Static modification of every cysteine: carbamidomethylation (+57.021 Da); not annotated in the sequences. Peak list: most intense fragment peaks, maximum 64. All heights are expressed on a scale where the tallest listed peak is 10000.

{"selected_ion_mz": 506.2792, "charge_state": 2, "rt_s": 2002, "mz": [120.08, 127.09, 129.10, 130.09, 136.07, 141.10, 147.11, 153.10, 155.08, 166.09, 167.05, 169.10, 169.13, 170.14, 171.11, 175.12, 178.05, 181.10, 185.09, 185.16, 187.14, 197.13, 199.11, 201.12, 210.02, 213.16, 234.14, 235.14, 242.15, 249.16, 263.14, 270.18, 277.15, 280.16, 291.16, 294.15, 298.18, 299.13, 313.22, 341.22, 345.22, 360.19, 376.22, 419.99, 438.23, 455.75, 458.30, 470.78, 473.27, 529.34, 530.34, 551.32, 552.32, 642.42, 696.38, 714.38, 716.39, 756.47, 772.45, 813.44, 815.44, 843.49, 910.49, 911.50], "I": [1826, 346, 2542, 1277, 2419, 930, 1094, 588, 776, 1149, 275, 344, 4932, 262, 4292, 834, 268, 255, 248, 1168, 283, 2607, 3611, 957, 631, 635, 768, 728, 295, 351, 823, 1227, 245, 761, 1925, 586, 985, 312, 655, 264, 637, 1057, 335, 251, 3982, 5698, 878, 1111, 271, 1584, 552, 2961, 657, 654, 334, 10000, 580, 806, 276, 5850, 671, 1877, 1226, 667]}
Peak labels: 120.08 = imm. F, 129.10 = y1-H2O+, 130.09 = y1-NH3+, 136.07 = imm. Y, 147.11 = y1+, 169.13 = internal-PV-CO, 171.11 = a2+, 181.10 = b2-H2O+, 197.13 = internal-PV, 199.11 = b2+, 234.14 = y2+, 235.14 = internal-VY-CO, 249.16 = internal-YI-CO, 263.14 = internal-VY, 270.18 = a3+, 277.15 = internal-YI, 280.16 = b3-H2O+, 291.16 = y3+, 298.18 = b3+, 360.19 = internal-PVY, 376.22 = internal-VYI, 438.23 = y4+, 455.75 = y8++, 473.27 = internal-PVYI, 551.32 = y5+, 696.38 = y6-H2O+, 714.38 = y6+, 813.44 = y7+, 910.49 = y8+
Suggested sequence: TPVYIFGSK - 99%
Modified residues: none
Formula: C49H74N10O13
Explained intensity: 74%
Backbone bonds with an ion: 8 of 8
Residues the ladder does not order: none

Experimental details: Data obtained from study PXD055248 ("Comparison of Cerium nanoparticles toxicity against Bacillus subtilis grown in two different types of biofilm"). Sample from Bacillus subtilis. Conditions of this sample: strain: NCIB3610. The protease used was trypsin. These spectra were measured on Q Exactive.